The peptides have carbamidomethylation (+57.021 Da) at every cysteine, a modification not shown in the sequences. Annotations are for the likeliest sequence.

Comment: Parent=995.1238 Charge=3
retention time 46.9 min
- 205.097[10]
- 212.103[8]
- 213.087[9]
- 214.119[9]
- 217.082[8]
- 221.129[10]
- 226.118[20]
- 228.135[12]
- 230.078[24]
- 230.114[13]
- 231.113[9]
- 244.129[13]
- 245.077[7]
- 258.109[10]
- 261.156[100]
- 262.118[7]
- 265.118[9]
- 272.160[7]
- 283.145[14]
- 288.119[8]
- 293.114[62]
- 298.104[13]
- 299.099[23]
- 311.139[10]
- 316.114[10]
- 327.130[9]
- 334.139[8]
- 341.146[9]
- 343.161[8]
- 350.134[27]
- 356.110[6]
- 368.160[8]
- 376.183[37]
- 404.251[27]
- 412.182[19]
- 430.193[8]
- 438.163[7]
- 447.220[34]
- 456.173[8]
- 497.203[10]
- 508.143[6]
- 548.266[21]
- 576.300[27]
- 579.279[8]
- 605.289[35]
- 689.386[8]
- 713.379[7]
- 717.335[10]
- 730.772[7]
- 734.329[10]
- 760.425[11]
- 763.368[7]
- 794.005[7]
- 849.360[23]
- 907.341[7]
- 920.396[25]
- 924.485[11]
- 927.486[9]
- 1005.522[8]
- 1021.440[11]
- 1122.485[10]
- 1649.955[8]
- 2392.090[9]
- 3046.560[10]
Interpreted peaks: 261.156 = y2; 376.183 = y3; 605.289 = y6; 447.220 = y4; 350.134 = internal YEG; 920.396 = y9; 849.360 = y8; 548.266 = y5; 298.104 = internal EGE-H2O; 230.114 = internal GTA; 244.129 = y2-NH3; 1021.440 = y10; 734.329 = y7; 316.114 = internal EGE; 497.203 = internal GFYE; 1122.485 = y11; 214.119 = internal GVG; 430.193 = y4-NH3; 343.161 = internal IND; 212.103 = internal GTA-H2O; 368.160 = internal GFY; 334.139 = internal GEF; 288.119 = internal TAD; 713.379 = b7
Putative IDs:
1) VAINDSLYGVGFYEGEFTTADEGTADNK (good)
Elemental formula: C131H191N31O49; Calculated monoisotopic mass: 2982.3407 Da; Intensity explained: 48%; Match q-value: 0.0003; Protein's organism: Vibrio anguillarum; Measured neutral mass: 2982.350 Da

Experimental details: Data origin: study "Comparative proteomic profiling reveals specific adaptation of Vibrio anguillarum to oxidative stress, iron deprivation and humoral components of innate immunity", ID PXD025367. The sample was obtained from Vibrio anguillarum. Digestion of the proteins employed trypsin. Instrument: Q Exactive; fragmentation: HCD.